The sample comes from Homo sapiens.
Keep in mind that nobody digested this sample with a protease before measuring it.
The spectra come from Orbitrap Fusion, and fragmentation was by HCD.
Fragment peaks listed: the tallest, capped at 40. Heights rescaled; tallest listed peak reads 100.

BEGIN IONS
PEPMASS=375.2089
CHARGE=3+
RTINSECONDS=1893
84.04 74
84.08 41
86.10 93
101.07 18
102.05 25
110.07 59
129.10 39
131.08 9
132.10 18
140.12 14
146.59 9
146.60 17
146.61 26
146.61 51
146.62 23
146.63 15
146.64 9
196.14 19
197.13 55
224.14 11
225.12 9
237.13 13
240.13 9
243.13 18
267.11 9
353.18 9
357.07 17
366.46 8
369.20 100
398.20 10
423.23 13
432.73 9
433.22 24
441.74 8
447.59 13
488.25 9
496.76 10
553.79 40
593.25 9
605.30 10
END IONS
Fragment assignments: y1+ = 132.10, y3+ = 398.20, y7++ = 441.74, b8++ = 496.76, y2-H2O+ = 243.13, y4-H2O++ = 240.13, y7-H2O++ = 432.73, y7-NH3++ = 433.22, b2-H2O+ = 224.14, b2-NH3+ = 225.12, b3-NH3+ = 353.18, b7-H2O++ = 423.23, b8-NH3++ = 488.25, a1+ = 101.07, p-H2O+++ = 369.20, VH internal = 237.13, HE internal = 267.11, Imm-E-H2O = 84.04, Imm-K-NH3 = 84.08, Imm-L/I = 86.10, Imm-E = 102.05, Imm-H = 110.07
Sequence: QLQEKVHEL, probability 0.90
Mods: none
Molecular formula: C49H82N14O16
Theoretical neutral mass: 1122.6033 Da
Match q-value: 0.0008
Protein match: Protein fantom (RPGRIP1L, Q68CZ1)
Precursor neutral mass: 1122.605 Da